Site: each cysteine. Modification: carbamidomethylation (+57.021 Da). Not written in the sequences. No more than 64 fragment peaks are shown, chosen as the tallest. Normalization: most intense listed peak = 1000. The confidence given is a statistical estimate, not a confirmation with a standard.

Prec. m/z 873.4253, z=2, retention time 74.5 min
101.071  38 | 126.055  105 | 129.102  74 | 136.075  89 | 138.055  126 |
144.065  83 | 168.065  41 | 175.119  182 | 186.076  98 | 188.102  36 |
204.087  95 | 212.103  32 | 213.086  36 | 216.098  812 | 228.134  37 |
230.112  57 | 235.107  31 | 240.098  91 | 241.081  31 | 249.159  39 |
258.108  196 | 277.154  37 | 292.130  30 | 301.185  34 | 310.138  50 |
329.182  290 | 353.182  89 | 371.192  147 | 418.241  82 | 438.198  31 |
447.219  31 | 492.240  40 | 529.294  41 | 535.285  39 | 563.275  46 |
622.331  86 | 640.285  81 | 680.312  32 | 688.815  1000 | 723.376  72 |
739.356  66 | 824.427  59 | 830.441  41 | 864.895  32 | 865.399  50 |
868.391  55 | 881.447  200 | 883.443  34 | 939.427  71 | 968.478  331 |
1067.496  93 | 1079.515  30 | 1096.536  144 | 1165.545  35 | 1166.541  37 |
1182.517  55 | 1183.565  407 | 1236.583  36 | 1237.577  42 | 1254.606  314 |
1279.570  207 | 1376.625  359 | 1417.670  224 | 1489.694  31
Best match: no reliable match
Precursor neutral mass: 1744.836 Da

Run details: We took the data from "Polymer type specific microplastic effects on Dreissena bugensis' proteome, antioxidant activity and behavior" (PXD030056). Species sampled: Dreissena rostriformis bugensis. Recorded for this sample: material: digestive gland. Enzyme used for proteolysis: trypsin. Measured on Q Exactive HF-X.